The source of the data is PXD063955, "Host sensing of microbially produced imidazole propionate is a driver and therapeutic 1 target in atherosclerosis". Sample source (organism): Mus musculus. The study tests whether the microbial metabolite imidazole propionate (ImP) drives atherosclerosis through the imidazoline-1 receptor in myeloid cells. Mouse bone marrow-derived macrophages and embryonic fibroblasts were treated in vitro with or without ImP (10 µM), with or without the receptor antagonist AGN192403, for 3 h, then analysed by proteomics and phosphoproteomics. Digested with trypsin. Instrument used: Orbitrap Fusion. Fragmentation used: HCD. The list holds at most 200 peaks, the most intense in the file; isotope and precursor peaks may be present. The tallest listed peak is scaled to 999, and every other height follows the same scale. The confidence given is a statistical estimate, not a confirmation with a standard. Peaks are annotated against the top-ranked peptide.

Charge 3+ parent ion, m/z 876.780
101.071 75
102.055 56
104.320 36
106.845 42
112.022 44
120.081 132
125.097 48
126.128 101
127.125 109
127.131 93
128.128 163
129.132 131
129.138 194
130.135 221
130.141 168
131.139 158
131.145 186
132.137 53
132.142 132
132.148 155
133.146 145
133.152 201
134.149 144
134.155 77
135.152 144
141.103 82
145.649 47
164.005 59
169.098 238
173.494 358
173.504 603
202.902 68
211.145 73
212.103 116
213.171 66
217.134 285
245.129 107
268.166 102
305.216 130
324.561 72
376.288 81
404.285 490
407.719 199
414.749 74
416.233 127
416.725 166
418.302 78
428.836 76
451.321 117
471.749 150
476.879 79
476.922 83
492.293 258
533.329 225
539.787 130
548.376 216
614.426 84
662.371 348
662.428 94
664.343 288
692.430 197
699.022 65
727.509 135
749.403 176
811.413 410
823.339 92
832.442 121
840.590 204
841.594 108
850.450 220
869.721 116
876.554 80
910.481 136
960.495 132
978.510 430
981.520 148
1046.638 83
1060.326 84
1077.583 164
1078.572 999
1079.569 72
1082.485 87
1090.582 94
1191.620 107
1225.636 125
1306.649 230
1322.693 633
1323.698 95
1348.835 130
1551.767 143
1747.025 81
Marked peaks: 492.293 = y4+; 664.343 = y6+ +GD; 811.413 = y7+ +F; 910.481 = y8+ +V; 981.520 = y9+ +A; 1078.572 = y10+ +P; 539.787 = y10++; 1225.636 = y11+ +F; 1322.693 = y12+ +P; 1551.767 = y15+ +GGD; 404.285 = b1+ +[TMTpro]-V; 533.329 = b2+ +E; 662.371 = b3+ +E; 749.403 = b4+ +S; 850.450 = b5+ +T; 978.510 = b6+ +Q; 1077.583 = b7+ +V; 1191.620 = b9+ +GG; 1306.649 = b10+ +D; 832.442 = b5-H2O+; 960.495 = b6-H2O+; 376.288 = a1+; 141.103 = int. PA-CO; 169.098 = int. PA; 217.134 = int. PF-CO; 245.129 = int. PF; 268.166 = int. PAV; 101.071 = imm. Q; 102.055 = imm. E; 120.081 = imm. F; 305.216 = tag ion; 126.128 = reporter; 127.125 = reporter; 127.131 = reporter; 128.128 = reporter; 129.132 = reporter; 129.138 = reporter; 130.135 = reporter; 130.141 = reporter; 131.139 = reporter; 131.145 = reporter; 132.137 = reporter; 132.142 = reporter; 132.148 = reporter; 133.146 = reporter; 133.152 = reporter; 134.149 = reporter; 134.155 = reporter; 135.152 = reporter; 1079.569 = y10+ 13C; 1323.698 = y12+ 13C
What it could be:
1) [TMTpro]-VEESTQVGGDPFPAVFGDFLGR, 0.99
Explained intensity: 68%
Bonds covered: 16 of 21
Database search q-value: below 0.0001
Order not shown by the fragments: G17-D18, F19-R22